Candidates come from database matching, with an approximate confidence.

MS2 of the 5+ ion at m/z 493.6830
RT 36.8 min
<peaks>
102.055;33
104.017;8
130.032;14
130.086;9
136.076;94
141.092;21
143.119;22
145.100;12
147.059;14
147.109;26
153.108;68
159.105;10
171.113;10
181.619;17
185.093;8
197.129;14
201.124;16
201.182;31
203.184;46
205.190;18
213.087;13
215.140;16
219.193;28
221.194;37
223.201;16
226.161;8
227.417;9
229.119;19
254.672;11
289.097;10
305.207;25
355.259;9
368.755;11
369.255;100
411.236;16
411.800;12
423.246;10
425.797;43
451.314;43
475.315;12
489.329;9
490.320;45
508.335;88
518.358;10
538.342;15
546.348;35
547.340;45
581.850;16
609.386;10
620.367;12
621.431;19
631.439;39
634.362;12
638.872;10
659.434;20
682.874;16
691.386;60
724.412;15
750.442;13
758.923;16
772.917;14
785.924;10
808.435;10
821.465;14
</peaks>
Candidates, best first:
1) [iTRAQ8plex]-K[iTRAQ8plex]LENC[Propionamide]NYAVELGK[iTRAQ8plex] (very likely, 85%)
2) [iTRAQ8plex]-K[iTRAQ8plex]IENC[Propionamide]NYAVELGK[iTRAQ8plex] (long shot, 5%)
Modified residues: an iTRAQ 8-plex tag on the N-terminus, an iTRAQ 8-plex tag on K1, propionamide on C5 and an iTRAQ 8-plex tag on K13
Molecular formula: C88[13C]21H182N27[15N]3O31S
Monoisotopic mass: 2463.3924 Da
Precursor error: -5.6 ppm
Bond coverage: 10 of 12
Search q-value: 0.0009
Residues the ladder does not order: V9-L11
Peaks accounted for (top candidate): imm(E) 102.055, imm(Y) 136.076, int. AV-CO 143.119, int. AV 171.113, y1^2 226.161, y2^2 254.672, int. NC[Propionamide] 289.097, b1^2 369.255, b2^2 425.797, y1 451.314, b3^2 490.320, y2 508.335, b4-H2O^2 538.342, b4^2 547.340, b5^2 634.362, b6-NH3^2 682.874, b6^2 691.386, b7^2 772.917, b8^2 808.435

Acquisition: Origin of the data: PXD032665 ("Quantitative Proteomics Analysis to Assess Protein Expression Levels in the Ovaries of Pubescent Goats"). In terms of species, the sample is from Capra hircus. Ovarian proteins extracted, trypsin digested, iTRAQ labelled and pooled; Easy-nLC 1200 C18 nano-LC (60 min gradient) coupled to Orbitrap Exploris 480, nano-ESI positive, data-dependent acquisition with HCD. Sample details: strain: Anhui white goat; material: ovary; itraq mix: prepubertal and pubertal ovaries. The proteins underwent trypsin digestion.